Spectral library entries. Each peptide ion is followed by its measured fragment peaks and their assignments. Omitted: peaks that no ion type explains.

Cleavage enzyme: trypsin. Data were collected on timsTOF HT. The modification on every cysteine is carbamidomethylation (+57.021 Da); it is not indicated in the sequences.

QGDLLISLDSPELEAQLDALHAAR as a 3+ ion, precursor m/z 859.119
```
301.111;619 b3
397.173;920 b4-NH3
414.194;722 b4
499.285;424 a5
510.256;2207 b5-NH3
527.282;926 b5
612.373;487 a6
622.349;1092 b6-H2O
638.375;972 y6
640.368;960 b6
727.398;648 b7
753.398;872 y7
810.927;636 y15++
840.478;370 b8
866.485;691 y8
868.441;1599 y16++
955.509;289 b9
1042.547;401 b10
1533.804;2571 y14
1848.957;1545 y17
1935.982;9814 y18
2049.071;7339 y19
2162.146;2539 y20
2275.231;1115 y21
2447.258;579 y23
2575.346;10000 p
```
Reliability: 0.99

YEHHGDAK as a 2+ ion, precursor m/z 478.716
```
218.148;110 y2
264.134;163 y5++
265.117;279 a2
267.111;112 int. EH
333.179;102 y3
381.151;318 int. HGDA
390.198;343 y4
430.173;1300 b3
447.173;618 int. HHGD
509.244;120 y5-H2O
527.259;1730 y5
539.238;473 a4
567.234;536 b4
624.253;220 b5
646.310;229 y6-H2O
664.315;3049 y6
739.280;3972 b6
775.346;739 y7-H2O
782.320;141 a7
793.359;931 y7
810.319;856 b7
956.425;10000 p
```
Reliability: 0.99